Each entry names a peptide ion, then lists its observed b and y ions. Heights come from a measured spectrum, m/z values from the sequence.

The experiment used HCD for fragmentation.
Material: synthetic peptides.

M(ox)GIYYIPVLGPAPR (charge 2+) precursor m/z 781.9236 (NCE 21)
205.064 <80> b2
272.172 <20> y2
318.148 <570> b3
440.262 <30> y4
481.212 <150> b4
497.283 <120> y5
610.367 <50> y6
644.275 <200> b5
709.436 <10> y7
757.359 <470> b6
806.488 <1000> y8
919.572 <230> y9
953.480 <20> b8
1066.564 <50> b9
1082.636 <230> y10
1123.586 <10> b10
1245.699 <480> y11
1358.783 <10> y12

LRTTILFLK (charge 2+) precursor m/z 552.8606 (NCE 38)
147.113 <540> y1
260.197 <270> y2
270.192 <50> b2
349.732 <10> b6++
371.240 <10> b3
407.265 <70> y3
472.288 <110> b4
520.349 <20> y4
585.372 <580> b5
698.456 <1000> b6
835.529 <20> y7
845.524 <750> b7
958.608 <90> b8

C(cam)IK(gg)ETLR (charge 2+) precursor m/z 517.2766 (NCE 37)
175.119 <550> y1
274.122 <80> b2
288.203 <170> y2
380.719 <70> y5++
389.251 <230> y3
437.261 <30> y6++
516.260 <60> b3
518.293 <610> y4
760.431 <1000> y5
873.515 <120> y6

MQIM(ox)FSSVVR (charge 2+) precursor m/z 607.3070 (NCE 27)
175.119 <110> y1
260.106 <970> b2
274.187 <50> y2
373.190 <210> b3
373.256 <30> y3
421.215 <50> y7++
460.288 <100> y4
477.758 <250> y8++
520.226 <90> b4
541.787 <70> y9++
547.320 <270> y5
667.294 <20> b5
694.388 <570> y6
841.424 <690> y7
954.508 <1000> y8
1082.566 <60> y9

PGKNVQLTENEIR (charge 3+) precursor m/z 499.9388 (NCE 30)
155.081 <20> b2
175.119 <160> y1
248.648 <20> b5++
266.148 <30> y4++
288.203 <280> y2
312.677 <180> b6++
369.219 <60> b7++
381.193 <50> y6++
397.219 <120> b4
417.246 <140> y3
419.743 <130> b8++
484.264 <40> b9++
496.288 <190> b5
531.289 <640> y4
624.346 <460> b6
660.331 <860> y5
672.367 <30> y11++
737.430 <160> b7
761.379 <1000> y6
874.463 <290> y7
1002.521 <30> y8
1101.590 <30> y9

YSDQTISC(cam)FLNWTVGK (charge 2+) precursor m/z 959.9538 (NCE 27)
204.134 <320> y2
251.103 <80> b2
303.203 <150> y3
366.130 <80> b3
404.250 <270> y4
494.188 <130> b4
590.330 <140> y5
595.236 <150> b5
704.373 <230> y6
708.320 <100> b6
795.352 <20> b7
817.457 <110> y7
964.525 <150> y8
1102.451 <20> b9
1124.556 <230> y9
1211.588 <1000> y10
1215.535 <10> b10
1324.672 <310> y11
1329.578 <20> b11
1425.719 <220> y12
1515.657 <30> b12
1553.778 <10> y13
1668.805 <20> y14

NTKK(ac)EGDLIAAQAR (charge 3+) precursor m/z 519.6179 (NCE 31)
175.119 <40> y1
216.098 <20> b2
246.156 <20> y2
258.648 <10> y5++
315.190 <20> y6++
374.215 <80> y3
408.198 <80> b7++
445.252 <290> y4
464.740 <50> b8++
514.298 <20> b4
516.289 <1000> y5
629.373 <270> y6
643.341 <30> b5
671.378 <40> y12++
700.362 <10> b6
742.457 <30> y7
815.389 <200> b7
928.473 <170> b8
1041.557 <10> b9

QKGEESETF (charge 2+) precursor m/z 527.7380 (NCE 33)
166.086 <1000> y1
257.161 <50> b2
267.134 <550> y2
572.267 <60> b5
659.299 <70> b6
788.342 <210> b7
889.390 <80> b8

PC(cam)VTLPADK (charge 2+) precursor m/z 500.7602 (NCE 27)
147.113 <173> y1
258.091 <867> b2
262.140 <173> y2
333.177 <40> y3
357.159 <320> b3
430.230 <840> y4
452.234 <160> y8++
458.207 <107> b4
543.314 <187> y5
571.291 <187> b5
644.361 <653> y6
739.381 <27> b7
743.430 <1000> y7
854.408 <67> b8
903.460 <787> y8

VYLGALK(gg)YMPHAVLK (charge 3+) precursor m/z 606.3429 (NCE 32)
147.113 <210> y1
260.197 <290> y2
263.139 <800> b2
332.711 <70> y6++
359.265 <130> y3
430.302 <150> y4
504.282 <30> b5
567.361 <110> y5
600.832 <340> y9++
657.374 <310> y10++
664.414 <1000> y6
692.892 <150> y11++
721.403 <480> y12++
729.882 <30> b12++
777.945 <310> y13++
795.455 <400> y7
859.477 <120> y14++
958.518 <780> y8
1200.656 <240> y9
1313.740 <40> y10